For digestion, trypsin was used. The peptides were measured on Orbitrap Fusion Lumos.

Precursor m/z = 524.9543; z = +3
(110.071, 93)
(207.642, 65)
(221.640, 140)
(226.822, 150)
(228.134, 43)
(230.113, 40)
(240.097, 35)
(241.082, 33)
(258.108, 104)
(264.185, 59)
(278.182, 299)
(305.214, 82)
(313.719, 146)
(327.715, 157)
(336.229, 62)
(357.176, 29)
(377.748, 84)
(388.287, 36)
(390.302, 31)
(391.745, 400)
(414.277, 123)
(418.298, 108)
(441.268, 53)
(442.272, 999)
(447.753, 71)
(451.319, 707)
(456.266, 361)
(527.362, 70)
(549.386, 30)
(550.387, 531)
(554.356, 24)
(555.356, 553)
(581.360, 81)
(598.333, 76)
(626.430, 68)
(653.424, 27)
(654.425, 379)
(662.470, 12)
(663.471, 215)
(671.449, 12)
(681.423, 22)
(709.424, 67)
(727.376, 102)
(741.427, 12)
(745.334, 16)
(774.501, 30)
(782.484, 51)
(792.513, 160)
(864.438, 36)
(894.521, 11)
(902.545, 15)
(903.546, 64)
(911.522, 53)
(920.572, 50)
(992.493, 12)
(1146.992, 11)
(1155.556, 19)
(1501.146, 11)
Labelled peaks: 598.333 y4 | 727.376 y5 +E | 864.438 y6 +H | 992.493 y7 +Q | 1155.556 y8 +Y | 418.298 b1 +[TMTpro]-L | 581.360 b2 +Y | 709.424 b3 +Q | 390.302 a1 | 681.423 a3 | 110.071 Imm-H | 305.214 intact tag
Proposed sequence: [TMTpro]-LYQHELYFR - 90%
Theoretical neutral mass: 1571.8421 Da
Precursor error: -0.7 ppm
Intensity explained: 10%
Bond coverage: 5 of 8
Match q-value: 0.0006
Measured neutral mass: 1571.841 Da
Another precursor seems to contribute: [TMTpro]-HLVQELVK[TMTpro]/3 at m/z 525.34, with 451.319 y1 | 550.387 y2 | 555.356 b2 | 654.425 b3 | 663.471 y3 | 782.484 b4 | 792.513 y4 | 911.522 b5 | 920.572 y5